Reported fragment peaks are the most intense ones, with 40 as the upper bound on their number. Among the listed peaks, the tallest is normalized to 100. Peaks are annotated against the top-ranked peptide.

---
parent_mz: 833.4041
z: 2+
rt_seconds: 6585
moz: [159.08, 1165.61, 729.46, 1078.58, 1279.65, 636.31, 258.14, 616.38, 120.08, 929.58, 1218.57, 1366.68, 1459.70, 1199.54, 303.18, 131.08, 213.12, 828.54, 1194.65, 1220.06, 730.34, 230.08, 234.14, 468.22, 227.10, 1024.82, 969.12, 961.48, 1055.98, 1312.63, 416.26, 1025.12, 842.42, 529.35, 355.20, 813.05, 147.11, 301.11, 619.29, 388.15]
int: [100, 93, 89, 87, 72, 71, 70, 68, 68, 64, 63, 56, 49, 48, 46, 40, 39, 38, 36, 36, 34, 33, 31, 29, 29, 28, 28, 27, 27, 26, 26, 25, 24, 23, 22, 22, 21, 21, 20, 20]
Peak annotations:
1165.61	y11
729.46	y7
1078.58	y10
1279.65	y12
616.38	y6
929.58	y9
1366.68	y13
303.18	y3
828.54	y8
416.26	y4
529.35	y5
Ranked matches: {"GGNASNSC(mmts)TVLSLLGAR": "very high"}
Mods: methylthio (MMTS) blocking on C8
Monoisotopic mass: 1664.7974 Da
Precursor error: -2.3 ppm
Share of listed intensity explained: 38%
Cleavages seen: 11 of 16
Protein: Ketohexokinase (Khk, Q02974)
Position in protein: 40-56
Taxon: Rattus norvegicus
Order not shown by the fragments: G1-A4, G15-R17

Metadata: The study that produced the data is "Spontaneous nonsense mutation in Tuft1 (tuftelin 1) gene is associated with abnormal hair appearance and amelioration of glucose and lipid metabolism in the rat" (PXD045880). The sample analysed here came from Rattus norvegicus. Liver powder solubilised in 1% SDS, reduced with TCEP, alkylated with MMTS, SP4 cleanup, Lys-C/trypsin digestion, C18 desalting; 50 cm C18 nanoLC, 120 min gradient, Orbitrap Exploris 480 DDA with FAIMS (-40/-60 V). Experimental condition: strain: BXH6 recombinant inbred; material: liver; genotype: Tuft1 nonsense mutant. The digest was prepared with trypsin. These are HCD spectra acquired on Orbitrap Exploris 480.